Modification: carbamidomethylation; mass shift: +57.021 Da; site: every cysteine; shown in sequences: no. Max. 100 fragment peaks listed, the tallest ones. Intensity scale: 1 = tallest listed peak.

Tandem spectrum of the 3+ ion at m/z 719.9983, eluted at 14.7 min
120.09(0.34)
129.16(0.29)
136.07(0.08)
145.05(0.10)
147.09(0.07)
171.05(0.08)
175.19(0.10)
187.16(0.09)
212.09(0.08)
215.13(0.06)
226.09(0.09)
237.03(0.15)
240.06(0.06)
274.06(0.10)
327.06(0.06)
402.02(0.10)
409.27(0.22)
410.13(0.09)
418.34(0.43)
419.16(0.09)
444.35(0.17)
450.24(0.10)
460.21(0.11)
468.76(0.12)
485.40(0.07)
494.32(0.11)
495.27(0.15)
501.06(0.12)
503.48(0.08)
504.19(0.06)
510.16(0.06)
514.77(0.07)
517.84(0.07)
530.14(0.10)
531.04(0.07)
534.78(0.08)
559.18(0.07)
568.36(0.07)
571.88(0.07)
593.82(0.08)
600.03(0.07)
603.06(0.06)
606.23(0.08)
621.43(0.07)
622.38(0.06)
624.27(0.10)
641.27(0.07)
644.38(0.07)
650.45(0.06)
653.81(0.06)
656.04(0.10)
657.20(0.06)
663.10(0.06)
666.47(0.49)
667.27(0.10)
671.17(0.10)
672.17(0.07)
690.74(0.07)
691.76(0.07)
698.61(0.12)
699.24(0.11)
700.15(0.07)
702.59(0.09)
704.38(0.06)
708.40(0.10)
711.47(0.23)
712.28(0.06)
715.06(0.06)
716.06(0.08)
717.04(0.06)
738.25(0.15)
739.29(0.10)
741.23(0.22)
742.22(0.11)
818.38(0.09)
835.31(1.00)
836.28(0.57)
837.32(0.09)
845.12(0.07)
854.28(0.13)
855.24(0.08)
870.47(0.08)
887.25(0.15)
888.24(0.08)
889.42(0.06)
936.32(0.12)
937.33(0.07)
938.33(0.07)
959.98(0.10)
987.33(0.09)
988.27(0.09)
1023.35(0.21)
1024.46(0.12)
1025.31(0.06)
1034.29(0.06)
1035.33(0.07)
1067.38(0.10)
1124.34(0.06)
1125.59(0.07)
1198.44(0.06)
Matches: {"SGEQQKNDFTSTPNNTFSR": "high, 99%"}
Chemical formula: C89H136N28O35 | Theoretical neutral mass: 2156.9723 Da | Precursor mass error: +0.4 ppm | Matched intensity: 39% | Cleavages seen: 12 of 18 | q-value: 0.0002 | Organism: Drosophila melanogaster | Precursor neutral mass: 2156.973 Da
Interpreted peaks:
imm(F) 120.09
b2 145.05
b3 274.06
b4 402.02
y7^2 418.34
b8^2 444.35
y8^2 468.76
y4 510.16
b9^2 517.84
b5 530.14
b10^2 568.36
y5-H2O 606.23
y5 624.27
b6-NH3 641.27
y6 738.25
y7 835.31
y7 M+1 836.28
b8 887.25
b8 M+1 888.24
y8 936.32
y8 M+1 937.33
y9 1023.35
y9 M+1 1024.46
b9 1034.29
y10 1124.34

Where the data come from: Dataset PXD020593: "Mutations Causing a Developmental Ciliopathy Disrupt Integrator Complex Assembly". Organisms in this study: Drosophila melanogaster and Homo sapiens. Proteins were cut into peptides with trypsin. Data acquired on Orbitrap Fusion. Expect fragment mass errors of up to 0.5 m/z.